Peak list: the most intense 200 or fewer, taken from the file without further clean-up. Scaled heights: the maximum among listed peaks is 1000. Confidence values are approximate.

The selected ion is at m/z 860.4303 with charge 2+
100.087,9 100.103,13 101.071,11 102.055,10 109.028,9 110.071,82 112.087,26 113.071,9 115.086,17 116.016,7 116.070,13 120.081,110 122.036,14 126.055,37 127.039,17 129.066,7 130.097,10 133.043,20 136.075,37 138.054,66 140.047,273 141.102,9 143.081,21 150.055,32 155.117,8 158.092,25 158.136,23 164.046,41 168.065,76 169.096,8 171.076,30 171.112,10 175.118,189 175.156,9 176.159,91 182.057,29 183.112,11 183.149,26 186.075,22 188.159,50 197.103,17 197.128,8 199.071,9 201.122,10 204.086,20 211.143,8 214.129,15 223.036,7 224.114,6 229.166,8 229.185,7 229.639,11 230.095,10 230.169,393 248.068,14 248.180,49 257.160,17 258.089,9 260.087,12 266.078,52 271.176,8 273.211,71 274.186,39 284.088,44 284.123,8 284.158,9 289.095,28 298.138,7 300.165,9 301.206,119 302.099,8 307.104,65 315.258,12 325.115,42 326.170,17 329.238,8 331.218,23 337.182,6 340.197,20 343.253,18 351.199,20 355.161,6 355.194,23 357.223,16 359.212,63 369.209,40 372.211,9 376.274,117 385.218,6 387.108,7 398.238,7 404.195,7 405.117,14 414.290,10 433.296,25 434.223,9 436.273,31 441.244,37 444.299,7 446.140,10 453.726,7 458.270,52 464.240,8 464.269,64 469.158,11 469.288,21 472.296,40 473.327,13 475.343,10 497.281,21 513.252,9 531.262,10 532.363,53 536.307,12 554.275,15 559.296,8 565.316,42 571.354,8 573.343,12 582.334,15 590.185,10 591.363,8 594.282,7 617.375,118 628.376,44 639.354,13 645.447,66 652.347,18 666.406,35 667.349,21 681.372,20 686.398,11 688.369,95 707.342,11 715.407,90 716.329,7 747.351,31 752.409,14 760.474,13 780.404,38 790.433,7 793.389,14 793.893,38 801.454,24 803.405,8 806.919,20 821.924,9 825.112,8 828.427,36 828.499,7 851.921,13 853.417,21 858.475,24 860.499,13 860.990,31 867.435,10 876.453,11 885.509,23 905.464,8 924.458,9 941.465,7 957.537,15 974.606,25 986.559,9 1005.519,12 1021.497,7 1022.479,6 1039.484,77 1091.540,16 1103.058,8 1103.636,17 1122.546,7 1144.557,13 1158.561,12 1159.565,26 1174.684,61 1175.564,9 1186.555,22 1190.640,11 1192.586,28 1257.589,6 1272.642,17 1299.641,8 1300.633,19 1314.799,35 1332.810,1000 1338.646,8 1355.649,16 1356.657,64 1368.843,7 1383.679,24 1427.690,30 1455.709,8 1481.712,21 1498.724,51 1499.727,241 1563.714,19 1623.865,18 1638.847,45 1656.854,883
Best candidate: (+229.16)-AYTSQSGDFLM(+15.99)VR
Chance of being right: 0.90
Mods: a TMT 6/10/11-plex tag on the N-terminus and oxidation on M11
Theoretical neutral mass: 1718.8501 Da
Share of listed intensity explained: 22%
Bond coverage: 12 of 12
Species: Nematostella vectensis
Observed mass: 1718.846 Da
Order not shown by the fragments: none
What each peak is:
230.169	whole tag
175.118	y1
301.206	b1
617.375	y5-CH4SO
120.081	imm(F)
1039.484	b8
273.211	a1
464.269	b2
565.316	b3
274.186	y2
780.404	b5
136.075	imm(Y)
828.427	precursor-CH4SO++
436.273	a2
1192.586	y11-CH4SO
112.087	imm(R-NH3)
158.092	y1-NH3
1186.555	b9
853.417	y7
681.372	y5
652.347	b4
257.160	y2-NH3
1355.649	y12-CH4SO
1091.540	y10-CH4SO
357.223	y3-CH4SO
752.409	a5
851.921	precursor-NH3++
1158.561	a9
876.453	y8-CH4SO
101.071	imm(Q)
867.435	b6
924.458	b7
1299.641	b10
404.195	y3-NH3

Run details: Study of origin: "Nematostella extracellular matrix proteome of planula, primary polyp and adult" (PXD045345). Material from Nematostella vectensis was analysed. Sample conditions: material: decellularized mesoglea (extracellular matrix). The digest was prepared with trypsin. MS used: Q Exactive.